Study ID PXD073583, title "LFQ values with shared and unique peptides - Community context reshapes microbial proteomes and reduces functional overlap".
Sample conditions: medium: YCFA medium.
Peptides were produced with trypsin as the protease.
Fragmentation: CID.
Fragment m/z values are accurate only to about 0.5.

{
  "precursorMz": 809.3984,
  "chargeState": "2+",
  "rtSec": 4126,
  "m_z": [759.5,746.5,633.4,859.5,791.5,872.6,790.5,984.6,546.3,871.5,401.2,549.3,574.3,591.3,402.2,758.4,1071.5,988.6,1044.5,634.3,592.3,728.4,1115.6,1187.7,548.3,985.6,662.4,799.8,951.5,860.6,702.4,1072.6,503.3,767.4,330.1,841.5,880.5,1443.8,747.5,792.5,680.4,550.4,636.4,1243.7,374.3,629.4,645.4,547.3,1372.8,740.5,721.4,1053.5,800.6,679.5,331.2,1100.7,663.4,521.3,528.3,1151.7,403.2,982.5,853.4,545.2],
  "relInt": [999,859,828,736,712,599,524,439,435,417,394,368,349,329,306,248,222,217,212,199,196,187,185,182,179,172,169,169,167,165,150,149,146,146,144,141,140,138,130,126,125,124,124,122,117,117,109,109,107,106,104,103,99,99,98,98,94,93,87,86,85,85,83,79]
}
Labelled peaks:
y4	503.3
y5	574.3
y6	702.4
y7	759.5
y8	872.6
y9	985.6
y10	1100.7
y11	1187.7
b6	633.4
b7	746.5
b8	859.5
b10	1044.5
b11	1115.6
b12	1243.7
b13	1372.8
b14	1443.8
b7-H2O	728.4
b8-H2O	841.5
b6 isotope	634.3
b7 isotope	747.5
b8 isotope	860.6
Best candidate: GEMLSDILGQAQEAR - 99%
Elemental formula: C66H112N20O25S
Calculated mass: 1616.7828 Da
Explained intensity: 45%
Backbone bonds with an ion: 11 of 14
Protein: Histidine--tRNA ligase (SAMN02745229_01537, A0A1M5YJ77)
Neutral mass: 1616.782 Da